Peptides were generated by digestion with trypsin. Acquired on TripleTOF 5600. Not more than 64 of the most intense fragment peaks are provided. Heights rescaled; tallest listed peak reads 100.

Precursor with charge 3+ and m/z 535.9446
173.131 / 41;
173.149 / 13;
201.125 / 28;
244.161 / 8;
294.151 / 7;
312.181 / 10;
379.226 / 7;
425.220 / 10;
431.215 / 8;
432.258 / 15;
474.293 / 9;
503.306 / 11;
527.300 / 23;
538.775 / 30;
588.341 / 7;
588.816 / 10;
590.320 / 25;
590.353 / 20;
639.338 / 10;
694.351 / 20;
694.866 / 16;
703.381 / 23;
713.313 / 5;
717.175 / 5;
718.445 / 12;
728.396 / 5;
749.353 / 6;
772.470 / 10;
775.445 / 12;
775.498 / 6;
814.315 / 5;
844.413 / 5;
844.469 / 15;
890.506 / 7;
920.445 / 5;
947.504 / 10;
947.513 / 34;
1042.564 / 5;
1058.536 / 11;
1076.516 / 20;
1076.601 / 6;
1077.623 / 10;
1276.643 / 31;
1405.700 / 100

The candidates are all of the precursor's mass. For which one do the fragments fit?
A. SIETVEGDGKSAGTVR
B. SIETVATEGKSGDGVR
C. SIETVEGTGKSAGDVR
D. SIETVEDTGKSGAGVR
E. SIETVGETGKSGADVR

Answer: A (SIETVEGDGKSAGTVR).

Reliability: very strong, 99%
Labelled peaks:
- a2, 173.131
- b2, 201.125
- y8-18(2+), 379.226
- b4, 431.215
- y4, 432.258
- y5, 503.306
- y11(2+), 538.775
- y6, 590.320
- y14-18(2+), 694.351
- y14-17(2+), 694.866
- y14(2+), 703.381
- y7, 718.445
- y8, 775.445
- y9, 890.506
- y10, 947.504
- y11-18, 1058.536
- y11, 1076.516
- y13, 1276.643
- y14, 1405.700